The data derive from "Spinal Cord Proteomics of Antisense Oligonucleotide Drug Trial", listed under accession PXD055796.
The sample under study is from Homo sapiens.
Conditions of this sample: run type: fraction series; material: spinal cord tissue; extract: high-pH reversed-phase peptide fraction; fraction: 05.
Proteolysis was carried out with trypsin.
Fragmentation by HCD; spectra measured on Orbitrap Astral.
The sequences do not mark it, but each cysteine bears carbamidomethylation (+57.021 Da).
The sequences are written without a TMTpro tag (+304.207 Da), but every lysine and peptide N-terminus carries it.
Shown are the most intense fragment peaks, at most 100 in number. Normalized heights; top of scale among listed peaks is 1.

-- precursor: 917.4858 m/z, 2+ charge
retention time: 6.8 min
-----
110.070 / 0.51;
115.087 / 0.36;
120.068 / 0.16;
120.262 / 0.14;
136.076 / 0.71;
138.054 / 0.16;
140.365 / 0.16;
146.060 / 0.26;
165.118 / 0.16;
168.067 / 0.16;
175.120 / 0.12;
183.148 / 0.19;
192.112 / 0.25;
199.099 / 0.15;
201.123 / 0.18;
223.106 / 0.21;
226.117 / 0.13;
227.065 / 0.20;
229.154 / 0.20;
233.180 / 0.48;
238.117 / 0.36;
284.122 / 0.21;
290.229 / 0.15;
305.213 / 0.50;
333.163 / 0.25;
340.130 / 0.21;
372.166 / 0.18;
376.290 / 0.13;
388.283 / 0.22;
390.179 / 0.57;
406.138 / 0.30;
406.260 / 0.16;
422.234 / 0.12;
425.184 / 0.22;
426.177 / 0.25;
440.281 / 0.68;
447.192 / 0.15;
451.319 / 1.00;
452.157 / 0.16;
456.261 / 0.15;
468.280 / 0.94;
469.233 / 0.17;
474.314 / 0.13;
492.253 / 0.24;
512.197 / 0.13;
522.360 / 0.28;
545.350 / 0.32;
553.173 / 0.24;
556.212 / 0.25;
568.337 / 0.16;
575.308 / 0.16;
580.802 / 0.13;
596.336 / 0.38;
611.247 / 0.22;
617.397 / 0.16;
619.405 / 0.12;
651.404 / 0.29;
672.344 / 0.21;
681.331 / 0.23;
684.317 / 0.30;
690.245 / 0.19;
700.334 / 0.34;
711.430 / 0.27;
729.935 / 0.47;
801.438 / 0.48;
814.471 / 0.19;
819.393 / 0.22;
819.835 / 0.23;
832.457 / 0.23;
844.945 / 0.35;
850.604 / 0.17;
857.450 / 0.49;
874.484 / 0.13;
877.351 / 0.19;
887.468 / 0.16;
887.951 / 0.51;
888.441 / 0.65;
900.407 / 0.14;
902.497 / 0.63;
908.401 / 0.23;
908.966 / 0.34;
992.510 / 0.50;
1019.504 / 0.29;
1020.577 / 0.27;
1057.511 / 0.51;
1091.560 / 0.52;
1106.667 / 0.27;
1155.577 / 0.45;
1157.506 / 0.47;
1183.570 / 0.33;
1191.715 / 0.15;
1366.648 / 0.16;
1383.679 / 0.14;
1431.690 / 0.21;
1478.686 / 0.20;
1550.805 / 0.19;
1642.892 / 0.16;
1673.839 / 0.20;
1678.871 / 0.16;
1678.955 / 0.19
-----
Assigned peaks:
136.08  imm Y
305.21  intact tag
390.18  int. QFN
425.18  int. FNY
440.28  a1
451.32  y1
468.28  b1
522.36  y2
568.34  a2
596.34  b2
651.40  y3
814.47  y4
857.45  b4
908.97  p-NH3++
1091.56  y6
1155.58  a6
1183.57  b6
1366.65  b8-NH3
1383.68  b8
Match: YQFNYYEAK
Est. probability: 0.99
Elemental formula: C75[13C]14H126N14[15N]4O23 | Monoisotopic mass: 1832.9594 Da | Mass error: -1.3 ppm | Matched intensity: 30% | Bonds covered: 8 of 8 | From protein: Hyaluronan and proteoglycan link protein 2 (HAPLN2, Q9GZV7) | Residues: 159-167 | Measured neutral mass: 1832.957 Da